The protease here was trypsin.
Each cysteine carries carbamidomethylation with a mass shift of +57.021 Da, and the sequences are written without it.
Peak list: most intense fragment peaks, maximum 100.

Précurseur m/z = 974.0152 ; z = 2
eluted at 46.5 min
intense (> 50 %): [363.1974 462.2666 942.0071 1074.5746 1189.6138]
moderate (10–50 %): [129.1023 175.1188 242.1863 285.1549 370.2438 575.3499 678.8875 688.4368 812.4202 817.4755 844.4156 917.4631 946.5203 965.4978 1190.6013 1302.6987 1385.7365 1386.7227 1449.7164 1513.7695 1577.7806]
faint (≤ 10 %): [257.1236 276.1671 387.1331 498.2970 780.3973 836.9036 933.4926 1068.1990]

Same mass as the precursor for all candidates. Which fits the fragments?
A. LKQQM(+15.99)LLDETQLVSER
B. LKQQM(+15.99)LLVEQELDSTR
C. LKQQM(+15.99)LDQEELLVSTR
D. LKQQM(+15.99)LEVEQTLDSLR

Choice C (LKQQM(+15.99)LDQEELLVSTR). b and y ions matched in the spectrum: 9 for A, 11 for B, 17 for C and 9 for D.

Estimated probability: 0.99
Interpreted peaks:
ion	m/z
y1	175.12
b2	242.19
internal QQ	257.12
y2	276.17
y3	363.20
b3	370.24
y4	462.27
b4	498.30
y5	575.35
y6	688.44
y13-H2O++	780.40
y7	817.48
y14-H2O++	844.42
y15++	917.46
precursor-CH4SO++	942.01
y8	946.52
precursor-NH3++	965.50
y9	1074.57
y10	1189.61
y11	1302.70
y12	1449.72
y13	1577.78